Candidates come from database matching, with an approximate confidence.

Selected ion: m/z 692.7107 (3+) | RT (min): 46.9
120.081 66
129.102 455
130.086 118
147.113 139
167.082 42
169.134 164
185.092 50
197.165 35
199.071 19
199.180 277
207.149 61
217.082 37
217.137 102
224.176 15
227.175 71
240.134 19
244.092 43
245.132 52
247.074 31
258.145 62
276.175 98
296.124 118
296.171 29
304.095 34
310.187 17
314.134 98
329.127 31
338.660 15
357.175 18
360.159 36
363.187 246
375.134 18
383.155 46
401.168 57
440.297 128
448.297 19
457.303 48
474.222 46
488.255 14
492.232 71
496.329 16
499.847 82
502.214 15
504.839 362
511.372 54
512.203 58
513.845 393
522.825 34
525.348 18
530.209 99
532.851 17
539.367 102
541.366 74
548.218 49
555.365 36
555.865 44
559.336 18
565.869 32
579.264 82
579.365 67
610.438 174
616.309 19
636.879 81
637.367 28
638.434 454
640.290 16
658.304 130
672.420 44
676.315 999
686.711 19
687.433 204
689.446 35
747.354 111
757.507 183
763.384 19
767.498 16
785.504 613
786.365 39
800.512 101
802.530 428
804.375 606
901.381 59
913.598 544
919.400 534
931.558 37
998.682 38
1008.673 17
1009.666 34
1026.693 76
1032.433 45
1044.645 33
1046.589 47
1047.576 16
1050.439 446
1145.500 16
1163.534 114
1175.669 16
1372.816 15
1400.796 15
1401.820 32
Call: LLGRVVFKLMDGAPSESEK (high)
Chemical formula: C92H154N24O28S | Monoisotopic mass: 2075.1085 Da | Matched intensity: 81% | From protein: Histone-lysine N-methyltransferase SMYD3 (SMYD3, Q9H7B4) | Residues: 104-122 | Protein's organism: Homo sapiens | Residues whose order the peaks leave open: G3-R4, S17-E18
Marked peaks: 120.08 is imm. F, 129.10 is y1-H2O, 130.09 is y1-NH3, 147.11 is y1, 167.08 is internal PS-H2O, 185.09 is internal PS, 199.07 is internal SE-H2O, 199.18 is a2, 217.08 is internal SE, 217.14 is internal LM-CO, 227.18 is b2, 244.09 is internal DGA, 245.13 is internal LM, 247.07 is internal MD, 258.15 is y2-H2O, 296.12 is internal PSE-H2O, 304.10 is internal MDG, 314.13 is internal PSE, 338.66 is y6++, 360.16 is internal LMD, 363.19 is y3, 375.13 is internal MDGA, 401.17 is internal PSES, 440.30 is b4, 448.30 is b8-H2O++, 457.30 is b8++, 474.22 is y4-H2O, 488.26 is internal KLMD, 492.23 is y4, 504.84 is b9-H2O++, 511.37 is a5, 513.85 is b9++, 530.21 is internal PSESE, 539.37 is b5, 579.26 is y5, 579.37 is b10++, 610.44 is a6, 636.88 is b11++, 638.43 is b6, 658.30 is y6-H2O, 676.32 is y6, 686.71 is precursor-H2O+++, 747.35 is y7, 757.51 is a7, 767.50 is b7-H2O, 785.50 is b7, 786.37 is y8-H2O, 804.38 is y8, 901.38 is y9-H2O, 913.60 is b8, 919.40 is y9, 998.68 is a9, 1008.67 is b9-H2O, 1009.67 is b9-NH3, 1026.69 is b9, 1032.43 is y10-H2O, 1050.44 is y10, 1163.53 is y11, 1372.82 is a13, 1400.80 is b13

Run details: The sample comes from Homo sapiens. The protease here was trypsin. Fragmentation was done with HCD.